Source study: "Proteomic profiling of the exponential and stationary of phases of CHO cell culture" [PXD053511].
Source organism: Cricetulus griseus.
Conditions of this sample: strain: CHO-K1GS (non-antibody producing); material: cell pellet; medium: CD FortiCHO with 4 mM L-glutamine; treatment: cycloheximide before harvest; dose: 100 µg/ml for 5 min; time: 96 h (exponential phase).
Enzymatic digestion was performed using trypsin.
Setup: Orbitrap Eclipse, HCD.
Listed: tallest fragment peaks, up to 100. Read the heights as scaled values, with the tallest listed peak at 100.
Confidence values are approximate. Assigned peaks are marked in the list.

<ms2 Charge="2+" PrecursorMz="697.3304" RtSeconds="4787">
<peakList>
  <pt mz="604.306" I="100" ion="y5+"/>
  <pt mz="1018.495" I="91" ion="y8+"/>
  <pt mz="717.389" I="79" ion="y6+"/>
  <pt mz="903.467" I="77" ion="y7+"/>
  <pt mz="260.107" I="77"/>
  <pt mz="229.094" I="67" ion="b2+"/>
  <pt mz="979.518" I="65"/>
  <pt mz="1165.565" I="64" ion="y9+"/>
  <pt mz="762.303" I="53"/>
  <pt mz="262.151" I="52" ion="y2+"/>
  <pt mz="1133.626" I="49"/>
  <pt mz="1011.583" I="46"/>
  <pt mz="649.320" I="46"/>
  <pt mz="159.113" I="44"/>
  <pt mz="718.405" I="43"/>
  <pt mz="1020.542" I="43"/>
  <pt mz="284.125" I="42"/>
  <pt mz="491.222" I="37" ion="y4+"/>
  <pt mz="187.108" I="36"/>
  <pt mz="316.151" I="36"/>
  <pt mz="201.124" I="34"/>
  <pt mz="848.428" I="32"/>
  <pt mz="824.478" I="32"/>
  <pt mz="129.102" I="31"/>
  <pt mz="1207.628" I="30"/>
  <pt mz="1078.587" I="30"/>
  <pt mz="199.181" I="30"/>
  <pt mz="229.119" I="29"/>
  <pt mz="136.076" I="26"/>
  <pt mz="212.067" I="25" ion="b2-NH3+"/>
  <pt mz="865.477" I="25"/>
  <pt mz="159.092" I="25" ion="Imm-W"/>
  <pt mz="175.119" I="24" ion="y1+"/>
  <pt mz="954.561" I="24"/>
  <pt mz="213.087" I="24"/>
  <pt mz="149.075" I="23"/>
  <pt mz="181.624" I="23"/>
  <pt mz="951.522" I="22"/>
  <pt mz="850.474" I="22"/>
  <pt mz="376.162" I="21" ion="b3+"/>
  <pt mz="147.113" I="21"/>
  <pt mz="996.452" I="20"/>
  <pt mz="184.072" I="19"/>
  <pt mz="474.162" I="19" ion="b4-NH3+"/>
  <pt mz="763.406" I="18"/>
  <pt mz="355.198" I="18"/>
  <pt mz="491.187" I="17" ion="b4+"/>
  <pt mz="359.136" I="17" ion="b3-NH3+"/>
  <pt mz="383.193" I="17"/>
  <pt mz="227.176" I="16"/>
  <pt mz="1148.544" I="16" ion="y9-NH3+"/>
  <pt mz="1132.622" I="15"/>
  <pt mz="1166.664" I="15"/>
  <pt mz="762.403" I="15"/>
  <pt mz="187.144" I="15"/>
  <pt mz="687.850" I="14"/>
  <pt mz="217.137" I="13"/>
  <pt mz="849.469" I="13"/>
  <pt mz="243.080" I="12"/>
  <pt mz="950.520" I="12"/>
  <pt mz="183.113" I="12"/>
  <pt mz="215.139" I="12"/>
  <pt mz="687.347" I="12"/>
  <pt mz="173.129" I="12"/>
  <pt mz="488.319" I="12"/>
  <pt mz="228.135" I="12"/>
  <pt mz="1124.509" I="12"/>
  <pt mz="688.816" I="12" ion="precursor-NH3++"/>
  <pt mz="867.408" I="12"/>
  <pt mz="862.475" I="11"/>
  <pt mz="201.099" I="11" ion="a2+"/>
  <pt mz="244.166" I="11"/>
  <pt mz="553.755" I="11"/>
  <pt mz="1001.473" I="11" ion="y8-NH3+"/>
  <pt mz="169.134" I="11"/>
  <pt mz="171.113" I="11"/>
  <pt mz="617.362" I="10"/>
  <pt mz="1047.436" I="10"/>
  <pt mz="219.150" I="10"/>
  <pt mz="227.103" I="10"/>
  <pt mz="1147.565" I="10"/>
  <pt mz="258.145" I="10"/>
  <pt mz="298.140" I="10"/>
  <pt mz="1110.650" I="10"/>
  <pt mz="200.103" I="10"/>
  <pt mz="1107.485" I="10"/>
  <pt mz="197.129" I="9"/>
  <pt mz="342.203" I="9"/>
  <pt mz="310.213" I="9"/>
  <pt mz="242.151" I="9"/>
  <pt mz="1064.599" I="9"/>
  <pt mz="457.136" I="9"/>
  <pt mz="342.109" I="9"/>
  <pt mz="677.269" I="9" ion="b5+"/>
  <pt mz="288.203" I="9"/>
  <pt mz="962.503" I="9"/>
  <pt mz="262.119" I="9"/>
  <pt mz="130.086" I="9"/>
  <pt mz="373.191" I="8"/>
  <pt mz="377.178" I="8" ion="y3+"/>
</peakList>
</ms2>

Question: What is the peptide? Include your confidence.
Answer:
#1 NNFDWIINDSR	0.99
Likely co-fragmented peptide: MQLGTVLPEFEK (2+), giving y1+ at 147.113 | b2+ at 260.107 | b3+ at 373.191 | y5+ at 649.320 | y6+ at 762.403 | y10+ at 1132.622